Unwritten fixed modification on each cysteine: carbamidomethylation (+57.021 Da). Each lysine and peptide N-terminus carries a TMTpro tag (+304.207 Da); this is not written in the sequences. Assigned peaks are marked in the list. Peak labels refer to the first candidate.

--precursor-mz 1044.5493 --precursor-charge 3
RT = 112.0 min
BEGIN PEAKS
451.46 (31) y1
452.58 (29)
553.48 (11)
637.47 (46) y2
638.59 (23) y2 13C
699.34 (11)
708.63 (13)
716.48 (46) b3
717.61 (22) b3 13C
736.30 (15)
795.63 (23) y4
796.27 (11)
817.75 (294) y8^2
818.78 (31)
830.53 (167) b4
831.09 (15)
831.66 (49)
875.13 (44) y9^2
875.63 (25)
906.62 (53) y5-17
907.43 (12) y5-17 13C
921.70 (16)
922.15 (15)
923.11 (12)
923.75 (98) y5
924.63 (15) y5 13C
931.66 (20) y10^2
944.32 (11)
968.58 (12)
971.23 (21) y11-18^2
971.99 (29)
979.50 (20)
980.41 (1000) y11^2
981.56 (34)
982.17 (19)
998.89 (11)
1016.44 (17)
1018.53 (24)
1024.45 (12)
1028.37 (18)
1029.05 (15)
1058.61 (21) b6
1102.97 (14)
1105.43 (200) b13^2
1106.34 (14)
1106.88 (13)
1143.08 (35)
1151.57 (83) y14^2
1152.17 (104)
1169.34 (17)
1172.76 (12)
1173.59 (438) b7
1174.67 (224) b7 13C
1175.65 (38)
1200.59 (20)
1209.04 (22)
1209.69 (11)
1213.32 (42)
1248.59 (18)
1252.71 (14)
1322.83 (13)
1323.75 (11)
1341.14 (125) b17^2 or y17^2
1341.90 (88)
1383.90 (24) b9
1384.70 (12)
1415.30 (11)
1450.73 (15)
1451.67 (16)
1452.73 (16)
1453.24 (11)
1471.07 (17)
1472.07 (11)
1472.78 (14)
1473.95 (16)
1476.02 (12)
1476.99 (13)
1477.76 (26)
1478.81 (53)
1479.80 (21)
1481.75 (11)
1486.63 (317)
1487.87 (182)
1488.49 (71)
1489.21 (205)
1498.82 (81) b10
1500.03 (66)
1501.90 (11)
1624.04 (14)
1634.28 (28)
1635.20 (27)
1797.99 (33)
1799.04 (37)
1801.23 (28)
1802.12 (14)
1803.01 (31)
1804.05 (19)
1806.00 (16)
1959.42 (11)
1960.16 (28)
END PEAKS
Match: FTYNPMDPLDYKDQSAWK
Assignment confidence: 99%
PTMs: only the fixed ones; Formula: C126[13C]21H218N26[15N]6O40S; Calculated monoisotopic mass: 3130.6255 Da; Precursor error: +0.2 ppm; Cleavages seen: 11 of 17; From protein: Cone-rod homeobox protein (Crx, O54751); Protein's organism: Mus musculus; Observed mass: 3130.626 Da

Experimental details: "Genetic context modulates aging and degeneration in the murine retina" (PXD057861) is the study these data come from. Derived from Mus musculus. Proteomics part of a multi-omics study of retinal aging across nine genetically diverse mouse strains (C57BL/6J, 129S1/SvImJ, NZO/HlLtJ, WSB/EiJ, CAST/EiJ, PWK/PhJ, NOD/ShiLtJ, A/J, BALB/cJ) at 4, 12 and 18+ months in both sexes. Retinal samples were randomized into TMTpro 16-plex multiplexes with a pooled carrier channel, so each run mixes strains and ages. For digestion, trypsin was used. Which instrument and fragmentation? Orbitrap Eclipse and CID. Fragments were measured at unit resolution, so match them within 0.5 m/z.